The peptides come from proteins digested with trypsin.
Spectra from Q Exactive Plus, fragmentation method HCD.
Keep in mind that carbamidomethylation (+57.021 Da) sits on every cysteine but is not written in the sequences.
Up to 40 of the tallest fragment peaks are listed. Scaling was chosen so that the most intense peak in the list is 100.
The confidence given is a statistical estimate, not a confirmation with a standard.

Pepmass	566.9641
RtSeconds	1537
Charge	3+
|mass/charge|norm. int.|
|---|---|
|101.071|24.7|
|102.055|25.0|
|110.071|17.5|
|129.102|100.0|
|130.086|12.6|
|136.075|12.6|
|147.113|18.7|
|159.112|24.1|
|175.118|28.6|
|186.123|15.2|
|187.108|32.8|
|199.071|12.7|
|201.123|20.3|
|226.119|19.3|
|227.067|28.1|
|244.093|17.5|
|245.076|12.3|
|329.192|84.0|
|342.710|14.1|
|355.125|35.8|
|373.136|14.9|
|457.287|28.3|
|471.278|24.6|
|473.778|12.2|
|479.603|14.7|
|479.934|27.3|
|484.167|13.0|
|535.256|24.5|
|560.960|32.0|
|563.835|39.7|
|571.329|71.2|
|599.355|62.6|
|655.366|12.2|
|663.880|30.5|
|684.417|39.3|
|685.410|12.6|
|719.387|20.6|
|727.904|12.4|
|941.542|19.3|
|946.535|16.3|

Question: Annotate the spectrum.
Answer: y1+ at 175.118, y3+ at 329.192, y4+ at 457.287, y5+ at 571.329, y6+ at 684.417, y6++ at 342.710, y9+ at 941.542, y9++ at 471.278, y11++ at 563.835, y12++ at 599.355, y13++ at 663.880, y14++ at 727.904, b2+ at 245.076, b3+ at 373.136, y13-NH3++ at 655.366, y14-NH3++ at 719.387, b2-H2O+ at 227.067, b3-H2O+ at 355.125, b4-H2O+ at 484.167, a1+ at 102.055, precursor-H2O+++ at 560.960, internal GK at 186.123, internal SI at 201.123, internal DQ at 244.093, immonium Q at 101.071

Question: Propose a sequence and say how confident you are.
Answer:
#1 EDQEAGKGSILNKPGR | near certain